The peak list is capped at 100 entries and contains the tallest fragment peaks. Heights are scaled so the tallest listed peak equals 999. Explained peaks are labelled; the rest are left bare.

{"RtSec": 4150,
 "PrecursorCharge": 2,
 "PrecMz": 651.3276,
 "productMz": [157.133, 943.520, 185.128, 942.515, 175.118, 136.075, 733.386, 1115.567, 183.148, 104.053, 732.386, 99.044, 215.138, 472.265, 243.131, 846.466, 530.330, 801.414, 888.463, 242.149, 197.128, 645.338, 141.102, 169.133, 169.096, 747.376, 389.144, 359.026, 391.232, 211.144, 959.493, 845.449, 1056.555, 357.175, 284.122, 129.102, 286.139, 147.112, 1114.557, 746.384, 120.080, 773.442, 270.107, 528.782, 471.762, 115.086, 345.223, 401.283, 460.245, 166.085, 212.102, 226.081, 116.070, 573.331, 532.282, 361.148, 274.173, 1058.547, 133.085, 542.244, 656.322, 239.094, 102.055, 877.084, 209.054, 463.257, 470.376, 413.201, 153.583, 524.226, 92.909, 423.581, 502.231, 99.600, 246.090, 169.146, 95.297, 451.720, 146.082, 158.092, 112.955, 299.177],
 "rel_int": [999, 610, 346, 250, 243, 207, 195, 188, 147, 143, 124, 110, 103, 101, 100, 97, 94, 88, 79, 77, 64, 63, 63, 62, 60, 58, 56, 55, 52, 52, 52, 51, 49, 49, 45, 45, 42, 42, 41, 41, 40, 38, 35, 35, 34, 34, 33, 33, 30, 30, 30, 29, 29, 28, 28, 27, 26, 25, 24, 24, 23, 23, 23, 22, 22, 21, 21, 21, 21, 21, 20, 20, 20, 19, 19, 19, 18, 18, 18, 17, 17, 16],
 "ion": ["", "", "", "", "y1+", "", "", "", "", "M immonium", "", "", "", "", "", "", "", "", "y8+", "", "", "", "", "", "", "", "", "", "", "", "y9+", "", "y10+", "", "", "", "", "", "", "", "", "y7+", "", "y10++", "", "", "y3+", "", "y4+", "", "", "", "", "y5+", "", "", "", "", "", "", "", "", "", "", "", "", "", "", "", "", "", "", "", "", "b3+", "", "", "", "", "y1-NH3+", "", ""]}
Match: GGMPADSILDAVR - fairly high, 90%
Modifications: none
Chemical formula: C54H92N16O19S
Calculated mass: 1300.6445 Da
Precursor mass error: -3.0 ppm
Explained intensity: 12%
Bonds covered: 8 of 12
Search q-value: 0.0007
Source protein: Putative Universal stress protein (NITMOv2_3828, A0A0K2GHW2)
Observed mass: 1300.641 Da
Residues whose order the peaks leave open: G1-M3, S7-I8, A11-V12
Probably co-isolated: AIGDPLSDELIR/2 at m/z 649.85, with 185.128 (b2+), 242.149 (b3+), 357.175 (b4+), 401.283 (y3+), 732.386 (y6+), 942.515 (y8+), 1114.557 (y10+)

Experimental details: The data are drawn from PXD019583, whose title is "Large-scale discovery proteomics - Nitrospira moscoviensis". Source organism: Nitrospira moscoviensis. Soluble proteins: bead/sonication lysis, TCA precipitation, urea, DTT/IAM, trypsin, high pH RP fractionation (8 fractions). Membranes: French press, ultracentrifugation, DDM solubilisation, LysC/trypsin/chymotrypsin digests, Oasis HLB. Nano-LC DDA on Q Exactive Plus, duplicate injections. Enzyme used for proteolysis: trypsin.